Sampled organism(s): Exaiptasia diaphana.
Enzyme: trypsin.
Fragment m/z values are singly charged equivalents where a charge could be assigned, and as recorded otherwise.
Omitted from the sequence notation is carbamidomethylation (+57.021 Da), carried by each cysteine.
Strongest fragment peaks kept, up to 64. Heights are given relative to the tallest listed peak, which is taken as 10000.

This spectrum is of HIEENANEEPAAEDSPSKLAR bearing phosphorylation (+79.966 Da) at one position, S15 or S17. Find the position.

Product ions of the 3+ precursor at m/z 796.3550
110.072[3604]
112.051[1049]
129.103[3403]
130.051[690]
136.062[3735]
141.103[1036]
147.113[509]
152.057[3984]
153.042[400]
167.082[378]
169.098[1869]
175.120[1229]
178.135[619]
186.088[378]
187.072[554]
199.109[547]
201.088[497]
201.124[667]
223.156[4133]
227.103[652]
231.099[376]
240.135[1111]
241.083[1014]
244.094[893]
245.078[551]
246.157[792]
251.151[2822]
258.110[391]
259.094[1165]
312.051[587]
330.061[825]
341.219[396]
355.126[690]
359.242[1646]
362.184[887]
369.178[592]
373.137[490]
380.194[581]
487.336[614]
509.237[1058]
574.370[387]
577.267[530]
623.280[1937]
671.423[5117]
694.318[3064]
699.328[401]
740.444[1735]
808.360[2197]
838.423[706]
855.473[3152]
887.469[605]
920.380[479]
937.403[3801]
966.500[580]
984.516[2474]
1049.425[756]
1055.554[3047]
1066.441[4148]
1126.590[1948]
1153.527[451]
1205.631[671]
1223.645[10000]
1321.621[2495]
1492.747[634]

On the basis of y5 at 574.370 and y6 at 671.423, the site that fits is S15, not S17. Result: site S15, HIEENANEEPAAEDS[+79.9663]PSKLAR.

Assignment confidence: 99%
Identified fragments: y1 (175.120), y2 (246.157), y3 (359.242), y4 (487.336), y5 (574.370), y6 (671.423), y7 (838.423), y10 (1153.527), y10²⁺ (577.267), y12 (1321.621), b2 (251.151), b3 (380.194), b4 (509.237), b5 (623.280), b6 (694.318), b7 (808.360), b8 (937.403), b9 (1066.441), y7-H3PO4 (740.444), y8-H3PO4 (855.473), y9-H3PO4 (984.516), y10-H3PO4 (1055.554), y11-H3PO4 (1126.590), y12-H3PO4 (1223.645), b3-H2O (362.184), b8-NH3 (920.380), b9-NH3 (1049.425), a2 (223.156), internal PA-CO (141.103), internal PA (169.098), internal NA (186.088), internal EP-CO (199.109), internal AE (201.088), internal EP (227.103), internal EE-CO (231.099), internal PAA (240.135), internal EE-H2O (241.083), internal EN (244.094), internal ED (245.078), internal EE (259.094), internal EEN-H2O (355.126), internal EPAA (369.178), internal EEN (373.137), Imm-H (110.072)